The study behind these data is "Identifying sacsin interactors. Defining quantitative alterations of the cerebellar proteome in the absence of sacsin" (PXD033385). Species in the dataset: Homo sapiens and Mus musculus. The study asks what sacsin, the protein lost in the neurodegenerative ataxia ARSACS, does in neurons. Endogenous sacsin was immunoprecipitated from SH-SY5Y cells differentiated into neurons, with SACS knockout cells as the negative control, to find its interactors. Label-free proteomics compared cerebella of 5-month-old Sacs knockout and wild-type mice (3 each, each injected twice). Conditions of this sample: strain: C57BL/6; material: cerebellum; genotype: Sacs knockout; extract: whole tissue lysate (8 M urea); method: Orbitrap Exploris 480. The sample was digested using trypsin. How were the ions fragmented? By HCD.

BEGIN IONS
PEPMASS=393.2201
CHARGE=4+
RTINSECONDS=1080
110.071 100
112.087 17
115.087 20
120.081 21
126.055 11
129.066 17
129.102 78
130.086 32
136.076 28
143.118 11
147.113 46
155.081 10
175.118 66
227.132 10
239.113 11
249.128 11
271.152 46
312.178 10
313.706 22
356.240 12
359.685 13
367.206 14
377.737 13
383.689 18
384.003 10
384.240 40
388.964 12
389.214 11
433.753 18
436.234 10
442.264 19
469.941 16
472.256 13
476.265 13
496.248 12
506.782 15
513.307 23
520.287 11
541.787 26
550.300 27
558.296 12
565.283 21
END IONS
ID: RNLSSEEVARPRR
Confidence: secure
Modified residues: none
Formula: C63H112N26O21
Intensity explained: 38%
Observed mass: 1568.851 Da
Order not fixed by the main ion series: R1-N2, V8-R12
Explained peaks:
* 175.118 = y(1)
* 377.737 = y(6)++
* 442.264 = y(7)++
* 506.782 = y(8)++
* 550.300 = y(9)++
* 367.206 = y(9)+++
* 271.152 = b(2)
* 384.240 = b(3)
* 558.296 = b(5)
* 433.753 = y(7)-NH3++
* 541.787 = y(9)-NH3++
* 227.132 = b(4)-H2O++
* 356.240 = a(3)
* 388.964 = parent-NH3++++
* 112.087 = immonium R-NH3
* 389.214 = parent-NH3++++ isotope